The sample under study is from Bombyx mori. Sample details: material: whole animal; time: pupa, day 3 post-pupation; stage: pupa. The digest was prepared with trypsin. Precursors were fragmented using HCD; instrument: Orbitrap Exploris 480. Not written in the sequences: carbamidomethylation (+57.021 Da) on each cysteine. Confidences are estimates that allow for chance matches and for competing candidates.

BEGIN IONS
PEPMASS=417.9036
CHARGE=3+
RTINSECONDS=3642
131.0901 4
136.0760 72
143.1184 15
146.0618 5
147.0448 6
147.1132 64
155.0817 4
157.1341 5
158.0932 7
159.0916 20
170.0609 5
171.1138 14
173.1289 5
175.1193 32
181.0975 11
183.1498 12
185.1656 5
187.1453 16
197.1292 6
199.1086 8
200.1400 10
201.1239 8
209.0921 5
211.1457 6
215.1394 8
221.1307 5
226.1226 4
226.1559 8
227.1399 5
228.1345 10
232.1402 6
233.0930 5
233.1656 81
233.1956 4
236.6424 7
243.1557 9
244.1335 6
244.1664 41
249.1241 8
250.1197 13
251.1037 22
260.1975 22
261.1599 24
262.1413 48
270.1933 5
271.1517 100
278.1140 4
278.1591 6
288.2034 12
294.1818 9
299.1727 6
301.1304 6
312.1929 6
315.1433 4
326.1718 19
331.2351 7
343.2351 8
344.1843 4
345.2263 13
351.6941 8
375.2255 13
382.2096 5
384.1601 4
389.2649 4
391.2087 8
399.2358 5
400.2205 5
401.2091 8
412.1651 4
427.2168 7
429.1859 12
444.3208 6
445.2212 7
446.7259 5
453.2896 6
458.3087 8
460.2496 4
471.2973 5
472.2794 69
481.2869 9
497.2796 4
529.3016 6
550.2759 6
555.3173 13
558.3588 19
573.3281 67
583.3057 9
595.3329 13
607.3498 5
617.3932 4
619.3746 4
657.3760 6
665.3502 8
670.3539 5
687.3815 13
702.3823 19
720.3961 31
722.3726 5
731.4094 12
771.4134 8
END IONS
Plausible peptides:
1) RNPLNWQVPK (confidence 99%)
Elemental formula: C57H90N18O14
Precursor error: +0.5 ppm
Explained intensity: 25%
Backbone bonds with an ion: 7 of 9
From protein: Signal peptidase complex subunit 1 (101738101, A0A8R1WL08)
Position in protein: 71-80
Species: Bombyx mori
Interpreted peaks:
y1: 147.1132
imm. W: 159.0916
y2-H2O: 226.1559
y2-NH3: 227.1399
b4-H2O²⁺: 232.1402
a2: 243.1557
y2: 244.1664
b2: 271.1517
y3: 343.2351
b6-H2O²⁺: 382.2096
b6²⁺: 391.2087
int(NWQ): 429.1859
b7-NH3²⁺: 446.7259
y4: 471.2973
b4: 481.2869
b5: 595.3329
y5: 657.3760
y6: 771.4134